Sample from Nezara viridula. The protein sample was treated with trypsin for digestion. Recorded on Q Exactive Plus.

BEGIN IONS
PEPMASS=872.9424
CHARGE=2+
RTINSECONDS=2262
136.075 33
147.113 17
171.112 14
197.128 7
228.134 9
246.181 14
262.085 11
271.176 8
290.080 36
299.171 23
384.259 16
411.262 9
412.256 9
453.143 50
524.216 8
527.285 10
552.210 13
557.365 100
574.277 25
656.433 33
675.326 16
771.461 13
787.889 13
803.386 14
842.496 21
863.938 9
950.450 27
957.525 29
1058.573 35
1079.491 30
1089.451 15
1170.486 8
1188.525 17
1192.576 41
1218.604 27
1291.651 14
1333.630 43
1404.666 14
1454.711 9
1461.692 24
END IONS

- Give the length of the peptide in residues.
  A total of 17 residues.

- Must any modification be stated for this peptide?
  Yes (carbamidomethylation on C7).

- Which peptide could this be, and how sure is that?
  LGLGADC[Carbamidomethyl]TDADVPTLVK
Estimated probability: 0.99

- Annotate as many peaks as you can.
  147.113 [y1], 171.112 [b2], 197.128 [int. VP], 228.134 [int. GLG], 246.181 [y2], 262.085 [int. C[Carbamidomethyl]T], 299.171 [int. GLGA], 384.259 [a5], 411.262 [int. VPTL], 412.256 [b5], 527.285 [b6], 557.365 [y5], 656.433 [y6], 771.461 [y7], 787.889 [y15^2], 842.496 [y8], 863.938 [prec-H2O^2], 957.525 [y9], 1058.573 [y10], 1089.451 [b11], 1188.525 [b12], 1218.604 [y11], 1333.630 [y12], 1404.666 [y13], 1461.692 [y14]

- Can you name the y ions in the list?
  y1, y2, y5, y6, y7, y8, y9, y10, y11, y12, y13, y14 and y15.

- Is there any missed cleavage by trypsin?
  None present.

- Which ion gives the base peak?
  That's y5 at m/z 557.365, in other words the last 5 residues (PTLVK), charge 1+.

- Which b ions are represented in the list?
  b2, b5, b6, b11 and b12.